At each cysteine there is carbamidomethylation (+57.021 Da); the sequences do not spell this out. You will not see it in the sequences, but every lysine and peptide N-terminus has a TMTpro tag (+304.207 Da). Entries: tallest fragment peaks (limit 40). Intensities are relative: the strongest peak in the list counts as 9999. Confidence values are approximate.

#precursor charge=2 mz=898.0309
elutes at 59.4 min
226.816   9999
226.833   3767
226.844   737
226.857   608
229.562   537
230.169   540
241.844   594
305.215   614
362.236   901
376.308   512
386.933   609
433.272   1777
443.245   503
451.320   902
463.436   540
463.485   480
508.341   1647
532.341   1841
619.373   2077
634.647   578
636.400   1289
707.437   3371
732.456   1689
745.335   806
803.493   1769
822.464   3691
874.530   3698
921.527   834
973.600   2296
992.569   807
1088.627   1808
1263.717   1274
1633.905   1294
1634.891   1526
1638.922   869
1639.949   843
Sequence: GAVSLAAVN[+0.9840]AQGK, 0.99
Modified residues: deamidation on N9
Molecular formula: C66[13C]14H137N17[15N]4O24
Intensity explained: 56%
Bonds covered: 12 of 12
From protein: FecR protein domain-containing protein (Bd2642, Q6MJX4)
Residues: 156-168
Protein's organism: Bdellovibrio bacteriovorus
Precursor neutral mass: 1794.047 Da
Order taken from the database: none
Marked peaks: intact tag 305.215, b1 362.236, b2 433.272, y1 451.320, y2 508.341, b3 532.341, b4 619.373, y3 636.400, y4 707.437, b5 732.456, b6 803.493, y5 822.464, b7 874.530, y6 921.527, b8 973.600, y7 992.569, b9 1088.627, y10 1263.717

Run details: Protease used: trypsin. Source instrument: Orbitrap Fusion Lumos.